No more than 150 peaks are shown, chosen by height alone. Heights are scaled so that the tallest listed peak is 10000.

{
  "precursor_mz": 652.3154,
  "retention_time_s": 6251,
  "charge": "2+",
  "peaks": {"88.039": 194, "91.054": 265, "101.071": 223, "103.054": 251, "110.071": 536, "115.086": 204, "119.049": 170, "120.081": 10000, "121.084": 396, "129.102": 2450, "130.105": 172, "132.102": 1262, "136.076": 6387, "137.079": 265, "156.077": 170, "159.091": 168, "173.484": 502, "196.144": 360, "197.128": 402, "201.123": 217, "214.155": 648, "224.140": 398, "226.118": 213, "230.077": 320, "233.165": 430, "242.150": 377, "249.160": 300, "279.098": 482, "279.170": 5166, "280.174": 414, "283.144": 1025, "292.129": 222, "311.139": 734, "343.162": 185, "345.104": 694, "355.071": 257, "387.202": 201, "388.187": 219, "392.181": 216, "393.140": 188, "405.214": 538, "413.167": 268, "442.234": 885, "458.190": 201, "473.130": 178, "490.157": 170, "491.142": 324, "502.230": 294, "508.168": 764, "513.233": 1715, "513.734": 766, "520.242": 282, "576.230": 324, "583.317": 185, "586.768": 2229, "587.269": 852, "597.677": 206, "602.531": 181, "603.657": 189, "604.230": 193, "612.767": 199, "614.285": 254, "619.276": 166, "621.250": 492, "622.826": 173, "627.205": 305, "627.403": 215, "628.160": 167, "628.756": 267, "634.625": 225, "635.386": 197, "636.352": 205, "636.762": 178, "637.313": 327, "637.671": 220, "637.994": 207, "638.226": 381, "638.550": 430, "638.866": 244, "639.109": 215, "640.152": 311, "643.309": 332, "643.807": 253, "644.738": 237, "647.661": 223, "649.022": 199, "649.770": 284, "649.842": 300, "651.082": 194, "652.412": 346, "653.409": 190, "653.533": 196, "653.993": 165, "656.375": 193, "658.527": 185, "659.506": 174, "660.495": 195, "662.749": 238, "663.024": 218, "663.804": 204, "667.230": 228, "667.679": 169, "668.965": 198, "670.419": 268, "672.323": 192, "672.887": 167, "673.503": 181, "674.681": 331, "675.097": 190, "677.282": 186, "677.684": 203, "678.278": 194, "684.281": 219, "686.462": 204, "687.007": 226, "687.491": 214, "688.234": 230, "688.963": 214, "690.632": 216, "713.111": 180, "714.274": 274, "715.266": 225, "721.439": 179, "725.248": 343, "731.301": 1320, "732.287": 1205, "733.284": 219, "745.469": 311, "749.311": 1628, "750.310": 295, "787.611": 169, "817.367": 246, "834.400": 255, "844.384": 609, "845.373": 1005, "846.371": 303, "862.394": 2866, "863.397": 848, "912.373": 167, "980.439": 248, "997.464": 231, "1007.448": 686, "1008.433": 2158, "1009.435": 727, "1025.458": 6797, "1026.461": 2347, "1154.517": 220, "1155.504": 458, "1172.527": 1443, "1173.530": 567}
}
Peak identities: [(132.102, "y1 +I"), (279.170, "y2 +F"), (442.234, "y3 +Y"), (242.150, "b2 +QL"), (405.214, "b3 +Y"), (520.242, "b4 +D"), (749.311, "b6 +ND"), (862.394, "b7 +I"), (1025.458, "b8 +Y"), (1172.527, "b9 +F"), (224.140, "b2-H2O"), (387.202, "b3-H2O"), (388.187, "b3-NH3"), (502.230, "b4-H2O"), (731.301, "b6-H2O"), (732.287, "b6-NH3"), (844.384, "b7-H2O"), (845.373, "b7-NH3"), (1007.448, "b8-H2O"), (1008.433, "b8-NH3"), (1154.517, "b9-H2O"), (1155.504, "b9-NH3"), (101.071, "a1"), (214.155, "a2"), (834.400, "a7"), (997.464, "a8"), (643.309, "parent-H2O^2"), (230.077, "internal DN"), (279.098, "internal YD"), (283.144, "internal YF-CO"), (311.139, "internal YF"), (343.162, "internal NDI"), (345.104, "internal DND"), (392.181, "internal LYD"), (393.140, "internal YDN"), (458.190, "internal DNDI"), (508.168, "internal YDND"), (88.039, "imm(D)"), (120.081, "imm(F)"), (136.076, "imm(Y)"), (121.084, "imm(F)+i"), (137.079, "imm(Y)+i"), (280.174, "y2+i"), (643.807, "parent-H2O^2+i"), (733.284, "b6-NH3+i"), (750.310, "b6+i"), (846.371, "b7-NH3+i"), (863.397, "b7+i"), (1009.435, "b8-NH3+i"), (1026.461, "b8+i"), (1173.530, "b9+i")]
Candidate: QLYDNDIYFI
Estimated probability: 99%
Runners-up: none found
Modifications: none | Error: +2.3 ppm | Share of listed intensity explained: 66% | Cleavages seen: 7 of 9 | Species: Homo sapiens | Observed mass: 1302.616 Da

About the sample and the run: The material is from Homo sapiens. Recorded for this sample: run type: fraction series; strain: SK-N-MC expressing HLA-A*02:01; material: cells; health: Ewing sarcoma; treatment: interferon gamma; dose: 100 IU/mL; time: 24 h; extract: HLA class I peptides (bb7.2 immunoprecipitation); fraction: 3. The experiment did not involve protease digestion of the sample. The fragmentation method was HCD, and the measurements were made on Orbitrap Fusion.